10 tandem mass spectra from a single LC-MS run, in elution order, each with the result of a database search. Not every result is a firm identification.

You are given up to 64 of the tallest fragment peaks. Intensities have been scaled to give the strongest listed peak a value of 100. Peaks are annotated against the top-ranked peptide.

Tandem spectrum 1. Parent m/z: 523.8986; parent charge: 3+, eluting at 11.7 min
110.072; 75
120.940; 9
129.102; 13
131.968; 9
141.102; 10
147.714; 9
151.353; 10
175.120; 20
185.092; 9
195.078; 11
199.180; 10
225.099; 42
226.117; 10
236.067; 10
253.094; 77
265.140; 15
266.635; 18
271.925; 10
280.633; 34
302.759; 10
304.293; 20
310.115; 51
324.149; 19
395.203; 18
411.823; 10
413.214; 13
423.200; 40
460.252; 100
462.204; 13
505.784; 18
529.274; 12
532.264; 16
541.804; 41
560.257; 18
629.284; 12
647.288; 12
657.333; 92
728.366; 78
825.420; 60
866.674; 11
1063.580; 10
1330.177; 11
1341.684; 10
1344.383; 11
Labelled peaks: 175.120 (y1), 460.252 (y4), 462.204 (y9++), 253.094 (b2), 310.115 (b3), 423.200 (b4), 560.257 (b5), 280.633 (b5++), 647.288 (b6), 324.149 (b6++), 529.274 (y5-H3PO4), 265.140 (y5-H3PO4++), 657.333 (y7-H3PO4), 728.366 (y8-H3PO4), 825.420 (y9-H3PO4), 413.214 (y9-H3PO4++), 629.284 (b6-H2O), 225.099 (a2), 395.203 (a4), 532.264 (a5), 185.092 (internal SP), 226.117 (internal PAG), 110.072 (immonium H)
Suggested sequence: DHGIHSPAGAS[Phospho]PSTR
How sure: 0.99
Other possibilities: none

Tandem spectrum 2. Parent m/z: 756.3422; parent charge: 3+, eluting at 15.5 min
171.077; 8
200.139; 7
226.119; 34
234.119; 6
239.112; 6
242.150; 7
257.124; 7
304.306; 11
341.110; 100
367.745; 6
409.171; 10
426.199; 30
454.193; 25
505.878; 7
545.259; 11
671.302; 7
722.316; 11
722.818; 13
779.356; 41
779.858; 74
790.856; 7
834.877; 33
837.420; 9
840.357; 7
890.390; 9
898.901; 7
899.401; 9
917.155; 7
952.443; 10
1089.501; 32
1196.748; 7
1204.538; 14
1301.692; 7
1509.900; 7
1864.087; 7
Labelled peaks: 837.420 (y6), 952.443 (y7), 1089.501 (y8), 545.259 (y8++), 1204.538 (y9), 779.356 (y12++), 341.110 (b3), 454.193 (b4), 722.316 (y11-NH3++), 834.877 (y13-NH3++), 898.901 (y14-NH3++), 426.199 (a4), 226.119 (internal QP), 242.150 (internal LQ), 257.124 (internal QQ), 722.818 (y11-NH3++ isotope), 779.858 (y12++ isotope), 899.401 (y14-NH3++ isotope)
Suggested sequence: [Gln->pyro-Glu]-QDNLQQPQQDHDENKYQR
How sure: 0.90
Other possibilities: none

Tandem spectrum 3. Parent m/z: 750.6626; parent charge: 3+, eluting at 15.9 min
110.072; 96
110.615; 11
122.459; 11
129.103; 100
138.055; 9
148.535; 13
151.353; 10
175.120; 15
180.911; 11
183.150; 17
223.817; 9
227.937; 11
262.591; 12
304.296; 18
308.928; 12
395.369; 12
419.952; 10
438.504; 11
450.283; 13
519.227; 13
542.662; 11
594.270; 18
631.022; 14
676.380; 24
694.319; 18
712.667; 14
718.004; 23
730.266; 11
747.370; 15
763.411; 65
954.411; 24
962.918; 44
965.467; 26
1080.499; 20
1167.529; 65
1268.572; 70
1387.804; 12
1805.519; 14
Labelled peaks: 175.120 (y1), 450.283 (y3), 676.380 (y5), 763.411 (y6), 965.467 (y8), 1080.499 (y9), 1167.529 (y10), 1268.572 (y11), 694.319 (y12-H2O++), 962.918 (y17-H3PO4++), 747.370 (b7-H3PO4), 594.270 (b11-H3PO4++), 718.004 (precursor-H3PO4+++), 110.072 (immonium H)
Suggested sequence: KVSEAS[Phospho]YHTSDSDSPEKFR
How sure: 0.65
Other possibilities: KVS[Phospho]EASYHTSDSDSPEKFR, 0.30
The fragments leave the site open.

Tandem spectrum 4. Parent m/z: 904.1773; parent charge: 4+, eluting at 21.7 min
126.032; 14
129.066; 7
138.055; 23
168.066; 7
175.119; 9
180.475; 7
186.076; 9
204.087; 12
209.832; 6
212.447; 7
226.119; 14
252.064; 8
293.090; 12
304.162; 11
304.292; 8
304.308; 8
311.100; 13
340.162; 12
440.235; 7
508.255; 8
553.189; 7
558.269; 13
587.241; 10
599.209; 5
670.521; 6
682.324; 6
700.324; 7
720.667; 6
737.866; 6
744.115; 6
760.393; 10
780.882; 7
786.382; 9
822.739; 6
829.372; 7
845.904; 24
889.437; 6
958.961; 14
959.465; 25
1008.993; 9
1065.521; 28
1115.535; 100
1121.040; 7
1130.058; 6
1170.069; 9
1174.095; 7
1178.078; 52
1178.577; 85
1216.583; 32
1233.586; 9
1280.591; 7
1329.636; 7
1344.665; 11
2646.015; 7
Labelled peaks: 175.119 (y1), 304.162 (y2), 760.393 (y6), 889.437 (y7), 340.162 (y8+++), 1115.535 (y9), 558.269 (y9++), 1216.583 (y10), 1344.665 (y11), 780.882 (y13++), 958.961 (y16++), 1065.521 (y18++), 1178.078 (y20++), 587.241 (b6), 700.324 (b7), 829.372 (b8), 1121.040 (y19-NH3++), 1233.586 (y21-NH3++), 682.324 (b7-H2O), 226.119 (internal QP), 959.465 (y16++ isotope), 1178.577 (y20++ isotope)
Suggested sequence: ATGNNEIESSQQPQNVNIESEKTPEEQAKEER
How sure: 0.90
Other possibilities: none

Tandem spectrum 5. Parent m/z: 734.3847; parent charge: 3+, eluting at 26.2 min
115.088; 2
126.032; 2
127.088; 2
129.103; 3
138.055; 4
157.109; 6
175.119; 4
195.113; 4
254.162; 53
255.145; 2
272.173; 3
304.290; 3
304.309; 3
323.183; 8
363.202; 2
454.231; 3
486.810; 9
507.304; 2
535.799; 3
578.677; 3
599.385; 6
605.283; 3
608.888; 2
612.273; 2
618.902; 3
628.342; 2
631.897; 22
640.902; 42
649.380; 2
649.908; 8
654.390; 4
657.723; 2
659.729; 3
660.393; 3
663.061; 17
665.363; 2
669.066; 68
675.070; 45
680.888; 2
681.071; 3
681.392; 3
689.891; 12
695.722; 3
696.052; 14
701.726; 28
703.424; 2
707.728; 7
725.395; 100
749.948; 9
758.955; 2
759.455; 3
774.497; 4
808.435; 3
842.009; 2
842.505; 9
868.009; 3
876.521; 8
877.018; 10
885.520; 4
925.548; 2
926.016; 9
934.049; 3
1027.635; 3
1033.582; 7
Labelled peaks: 175.119 (y1), 272.173 (y2), 628.342 (y6), 725.395 (y7), 363.202 (y7++), 254.162 (b2), 605.283 (b5), 535.799 (b9++), 157.109 (y1-H2O), 255.145 (y2-NH3), 808.435 (y8-H3PO4), 1033.582 (y10-H3PO4), 749.948 (y14-H3PO4++), 842.009 (y16-H3PO4++), 323.183 (b3-H3PO4), 507.304 (b5-H3PO4), 703.424 (b7-H3PO4), 486.810 (b9-H3PO4++), 599.385 (b11-H3PO4++), 689.891 (b12-H3PO4++), 701.726 (precursor-H3PO4+++), 195.113 (internal PP), 454.231 (internal PPTAS)
Suggested sequence: RPS[Phospho]AIPVIRPKT[Phospho]PPTASPR
How sure: 0.99
Other possibilities: none

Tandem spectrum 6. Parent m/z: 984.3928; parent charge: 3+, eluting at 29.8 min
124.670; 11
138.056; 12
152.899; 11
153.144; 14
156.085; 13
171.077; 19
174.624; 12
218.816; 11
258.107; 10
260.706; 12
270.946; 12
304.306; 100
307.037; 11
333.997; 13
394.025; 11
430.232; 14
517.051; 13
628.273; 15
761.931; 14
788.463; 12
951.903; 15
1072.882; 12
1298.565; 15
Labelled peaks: nothing assigned
Suggested sequence: unknown

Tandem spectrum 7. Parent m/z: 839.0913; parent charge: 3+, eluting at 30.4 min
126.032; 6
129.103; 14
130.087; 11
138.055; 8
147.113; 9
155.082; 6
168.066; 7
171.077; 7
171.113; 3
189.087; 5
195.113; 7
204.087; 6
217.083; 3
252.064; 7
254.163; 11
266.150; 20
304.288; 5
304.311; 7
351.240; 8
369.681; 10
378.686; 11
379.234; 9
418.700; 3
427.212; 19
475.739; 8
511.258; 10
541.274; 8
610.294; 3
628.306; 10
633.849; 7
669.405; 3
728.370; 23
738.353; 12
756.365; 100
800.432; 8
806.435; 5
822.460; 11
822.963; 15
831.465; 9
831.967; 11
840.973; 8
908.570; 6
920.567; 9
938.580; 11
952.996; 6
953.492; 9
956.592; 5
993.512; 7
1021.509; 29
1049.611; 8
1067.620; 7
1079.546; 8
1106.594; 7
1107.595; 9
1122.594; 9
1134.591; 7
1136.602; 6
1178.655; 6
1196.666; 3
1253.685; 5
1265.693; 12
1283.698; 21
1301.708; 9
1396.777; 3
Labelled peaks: 147.113 (y1), 254.163 (b2), 541.274 (b5), 628.306 (b6), 756.365 (b7), 378.686 (b7++), 427.212 (b8++), 475.739 (b9++), 1021.509 (b10), 511.258 (b10++), 1134.591 (b11), 952.996 (b18++), 129.103 (y1-H2O), 130.087 (y1-NH3), 669.405 (y6-H3PO4), 938.580 (y9-H3PO4), 1067.620 (y10-H3PO4), 1196.666 (y11-H3PO4), 1283.698 (y12-H3PO4), 1396.777 (y13-H3PO4), 831.465 (y16-H3PO4++), 610.294 (b6-H2O), 738.353 (b7-H2O), 369.681 (b7-H2O++), 418.700 (b8-NH3++), 1079.546 (b21-H3PO4++), 728.370 (a7), 993.512 (a10), 1106.594 (a11), 806.435 (precursor-H3PO4+++), 171.113 (internal GL), 189.087 (internal ES-CO), 195.113 (internal PP), 217.083 (internal ES), 266.150 (internal PPA), 379.234 (internal PPAI), 831.967 (y16-H3PO4++ isotope), 953.492 (b18++ isotope), 1107.595 (a11 isotope)
Suggested sequence: RPTGESQPPAISEEGLVRPS[Phospho]SIK
How sure: 0.50
Other possibilities: RPTGESQPPAISEEGLVRPSS[Phospho]IK, 0.45
The fragments leave the site open.

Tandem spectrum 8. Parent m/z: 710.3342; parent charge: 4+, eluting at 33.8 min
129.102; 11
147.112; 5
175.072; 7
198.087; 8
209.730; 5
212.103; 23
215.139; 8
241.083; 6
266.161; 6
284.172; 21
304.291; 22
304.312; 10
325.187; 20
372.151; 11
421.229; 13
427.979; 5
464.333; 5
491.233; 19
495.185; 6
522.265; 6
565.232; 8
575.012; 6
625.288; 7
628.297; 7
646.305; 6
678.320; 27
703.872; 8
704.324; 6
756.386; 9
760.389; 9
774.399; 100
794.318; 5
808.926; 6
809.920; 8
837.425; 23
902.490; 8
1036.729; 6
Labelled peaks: 147.112 (y1), 284.172 (y2), 421.229 (y3), 774.399 (y7), 902.490 (y8), 760.389 (y13++), 808.926 (y14++), 837.425 (y15++), 175.072 (b2), 794.318 (b7), 129.102 (y1-H2O), 266.161 (y2-H2O), 372.151 (b4-H3PO4), 212.103 (internal PN), 325.187 (internal PNL), 491.233 (internal PGAQH), 628.297 (internal PGAQHH)
Suggested sequence: SSS[Phospho]QPNLLEEGPNDFQLKPGAQHHK
How sure: 0.70
Other possibilities: SS[Phospho]SQPNLLEEGPNDFQLKPGAQHHK, 0.15; S[Phospho]SSQPNLLEEGPNDFQLKPGAQHHK, 0.05
The fragments leave the site open.

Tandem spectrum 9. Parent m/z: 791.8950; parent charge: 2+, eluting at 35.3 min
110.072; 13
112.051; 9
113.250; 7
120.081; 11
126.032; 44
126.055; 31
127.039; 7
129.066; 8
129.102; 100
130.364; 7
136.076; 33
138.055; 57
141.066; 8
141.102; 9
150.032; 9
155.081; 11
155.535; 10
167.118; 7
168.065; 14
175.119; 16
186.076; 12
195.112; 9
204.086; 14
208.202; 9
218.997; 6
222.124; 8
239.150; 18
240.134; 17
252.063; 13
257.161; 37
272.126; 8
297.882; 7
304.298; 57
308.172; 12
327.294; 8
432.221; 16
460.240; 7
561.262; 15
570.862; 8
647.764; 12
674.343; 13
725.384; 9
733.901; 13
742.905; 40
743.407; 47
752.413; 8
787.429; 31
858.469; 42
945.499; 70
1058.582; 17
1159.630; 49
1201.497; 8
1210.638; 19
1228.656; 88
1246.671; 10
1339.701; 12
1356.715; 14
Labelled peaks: 175.119 (y1), 432.221 (y3), 561.262 (y4), 674.343 (y5), 787.429 (y6), 858.469 (y7), 945.499 (y8), 1058.582 (y9), 1159.630 (y10), 257.161 (b2), 1228.656 (y11-H3PO4), 1356.715 (y12-H3PO4), 239.150 (b2-H2O), 240.134 (b2-NH3), 742.905 (precursor-H3PO4++), 743.407 (precursor-H3PO4++ isotope)
Suggested sequence: KQS[Phospho]TLSALIEQER
How sure: 0.95
Other possibilities: none

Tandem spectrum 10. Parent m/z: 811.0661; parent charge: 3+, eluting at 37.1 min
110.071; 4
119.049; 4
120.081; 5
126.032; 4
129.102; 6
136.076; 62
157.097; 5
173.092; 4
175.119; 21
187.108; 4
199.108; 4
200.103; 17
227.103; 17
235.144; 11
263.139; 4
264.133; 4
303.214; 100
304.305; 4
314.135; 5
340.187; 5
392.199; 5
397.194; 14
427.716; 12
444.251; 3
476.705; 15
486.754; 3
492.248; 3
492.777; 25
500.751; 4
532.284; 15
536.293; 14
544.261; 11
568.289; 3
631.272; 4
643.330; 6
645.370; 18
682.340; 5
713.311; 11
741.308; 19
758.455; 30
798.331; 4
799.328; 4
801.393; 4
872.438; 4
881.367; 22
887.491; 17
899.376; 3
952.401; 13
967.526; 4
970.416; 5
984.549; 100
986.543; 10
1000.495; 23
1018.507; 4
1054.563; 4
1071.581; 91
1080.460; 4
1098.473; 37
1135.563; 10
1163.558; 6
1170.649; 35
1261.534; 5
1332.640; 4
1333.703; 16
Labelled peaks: 175.119 (y1), 303.214 (y2), 532.284 (y4), 645.370 (y5), 758.455 (y6), 887.491 (y7), 444.251 (y7++), 984.549 (y8), 492.777 (y8++), 1071.581 (y9), 536.293 (y9++), 1170.649 (y10), 1333.703 (y11), 741.308 (b6), 798.331 (b7), 899.376 (b8), 970.416 (b9), 1098.473 (b10), 1261.534 (b11), 631.272 (b11++), 967.526 (y8-NH3), 1054.563 (y9-NH3), 397.194 (b4-H3PO4), 544.261 (b5-H3PO4), 643.330 (b6-H3PO4), 881.367 (b8-H2O), 872.438 (b9-H3PO4), 952.401 (b9-H2O), 476.705 (b9-H2O++), 1000.495 (b10-H3PO4), 1080.460 (b10-H2O), 500.751 (b10-H3PO4++), 1163.558 (b11-H3PO4), 713.311 (a6), 129.102 (internal VG-CO), 157.097 (internal VG), 173.092 (internal TA), 187.108 (internal VS), 199.108 (internal PE-CO), 200.103 (internal AQ), 227.103 (internal PE), 235.144 (internal YV-CO), 263.139 (internal YV), 314.135 (internal SPE), 340.187 (internal PEL), 682.340 (internal PELLND), 120.081 (immonium F), 136.076 (immonium Y)
Suggested sequence: GRNS[Phospho]FVGTAQYVSPELLNDKR
How sure: 0.99
Other possibilities: none

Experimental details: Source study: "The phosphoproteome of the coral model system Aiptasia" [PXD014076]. Material from Exaiptasia diaphana was analysed. Sample conditions: material: whole anemones; extract: TiO2 phosphopeptide enrichment after high pH fractionation. Proteins were subjected to digestion with trypsin. Acquired with HCD fragmentation.